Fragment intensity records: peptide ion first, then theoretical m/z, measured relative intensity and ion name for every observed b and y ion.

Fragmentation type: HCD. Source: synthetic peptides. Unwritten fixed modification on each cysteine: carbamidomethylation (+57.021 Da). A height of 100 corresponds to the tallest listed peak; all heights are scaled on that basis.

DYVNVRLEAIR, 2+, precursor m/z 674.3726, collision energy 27
175.119;17 "y1+"
279.098;7 "b2+"
359.240;11 "y3+"
378.166;2 "b3+"
488.283;1 "y4+"
492.209;1 "b4+"
530.775;1 "b9++"
535.327;1 "y9++"
601.367;4 "y5+"
616.859;100 "y10++"
747.378;2 "b6+"
989.505;7 "b8+"
1060.542;3 "b9+"
1173.626;9 "b10+"

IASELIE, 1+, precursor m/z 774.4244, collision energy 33
148.060;6 "y1+"
185.128;19 "b2+"
261.145;14 "y2+"
272.160;14 "b3+"
374.229;5 "y3+"
401.203;100 "b4+"
514.287;42 "b5+"

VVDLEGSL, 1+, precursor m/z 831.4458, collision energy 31
132.102;4 "y1+"
199.144;17 "b2+"
219.134;5 "y2+"
276.155;4 "y3+"
314.171;100 "b3+"
405.198;5 "y4+"
427.255;10 "b4+"
518.282;3 "y5+"
556.298;6 "b5+"
613.319;3 "b6+"
700.351;3 "b7+"